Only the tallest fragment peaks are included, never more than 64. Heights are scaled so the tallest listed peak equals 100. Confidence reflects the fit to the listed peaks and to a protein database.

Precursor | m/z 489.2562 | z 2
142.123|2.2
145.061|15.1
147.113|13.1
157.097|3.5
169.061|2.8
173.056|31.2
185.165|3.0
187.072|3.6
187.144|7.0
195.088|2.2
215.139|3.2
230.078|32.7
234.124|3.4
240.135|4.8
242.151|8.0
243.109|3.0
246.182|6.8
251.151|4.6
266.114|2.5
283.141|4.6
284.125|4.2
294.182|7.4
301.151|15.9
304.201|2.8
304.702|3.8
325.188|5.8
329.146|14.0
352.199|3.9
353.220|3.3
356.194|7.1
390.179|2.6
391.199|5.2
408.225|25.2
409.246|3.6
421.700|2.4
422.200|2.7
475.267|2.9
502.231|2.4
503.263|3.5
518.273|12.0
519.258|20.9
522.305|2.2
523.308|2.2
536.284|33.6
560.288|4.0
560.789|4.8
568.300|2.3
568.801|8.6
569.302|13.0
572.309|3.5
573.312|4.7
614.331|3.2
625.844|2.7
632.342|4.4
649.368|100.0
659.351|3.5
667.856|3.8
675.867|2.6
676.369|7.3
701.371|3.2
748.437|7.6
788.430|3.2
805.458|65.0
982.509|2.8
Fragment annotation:
mz,ion
649.368,y5
805.458,y7
536.284,y4
230.078,b2
173.056,b1
408.225,y3
519.258,y4-NH3
301.151,a3
145.061,a1
329.146,b3
147.113,y1
518.273,y4-H2O
242.151,int. IQ
748.437,y6
294.182,y2
356.194,int. IQN
325.188,y5++
391.199,y3-NH3
632.342,y5-NH3
157.097,int. GV
503.263,int. IQNF
788.430,y7-NH3
243.109,int. QN
390.179,int. QNF
Candidate: [+43.0058]-EGVIQNFK
Confidence in the match: probable, 90%
Modifications: carbamylation on the N-terminus
Chemical formula: C43H68N12O14
Intensity explained: 74%
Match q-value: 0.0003
Neutral mass: 976.498 Da

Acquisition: Species in the dataset: Homo sapiens and Mus musculus. Recorded for this sample: genotype: JMJD5 wild type. The protein sample was treated with trypsin for digestion. Setup: Orbitrap Fusion Lumos, HCD.